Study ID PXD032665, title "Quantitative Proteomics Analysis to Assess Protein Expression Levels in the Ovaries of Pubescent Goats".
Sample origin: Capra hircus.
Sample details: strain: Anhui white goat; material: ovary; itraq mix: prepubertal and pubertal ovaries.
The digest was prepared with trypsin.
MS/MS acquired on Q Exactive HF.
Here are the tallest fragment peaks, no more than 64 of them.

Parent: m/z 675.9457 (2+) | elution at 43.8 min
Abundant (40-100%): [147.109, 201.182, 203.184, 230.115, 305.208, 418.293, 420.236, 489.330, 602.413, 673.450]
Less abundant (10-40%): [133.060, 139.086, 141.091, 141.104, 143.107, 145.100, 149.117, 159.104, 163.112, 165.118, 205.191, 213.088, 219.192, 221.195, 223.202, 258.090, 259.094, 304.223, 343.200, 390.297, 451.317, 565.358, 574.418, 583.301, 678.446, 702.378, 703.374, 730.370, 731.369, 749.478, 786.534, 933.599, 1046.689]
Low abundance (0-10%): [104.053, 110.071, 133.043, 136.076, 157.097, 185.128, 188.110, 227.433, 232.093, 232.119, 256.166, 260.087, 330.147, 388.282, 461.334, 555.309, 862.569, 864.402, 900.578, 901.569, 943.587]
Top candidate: [iTRAQ8plex]-IALALNK[iTRAQ8plex] (50%); [iTRAQ8plex]-LALALNK[iTRAQ8plex] (50%)
The I/L forms fit the peaks equally well.
Peak labels for the first candidate: 451.32 is y1; 565.36 is y2; 678.45 is y3; 749.48 is y4; 862.57 is y5; 933.60 is y6; 418.29 is b1; 489.33 is b2; 602.41 is b3; 673.45 is b4; 786.53 is b5; 900.58 is b6; 390.30 is a1; 461.33 is a2; 574.42 is a3; 256.17 is int ALA; 305.21 is tag ion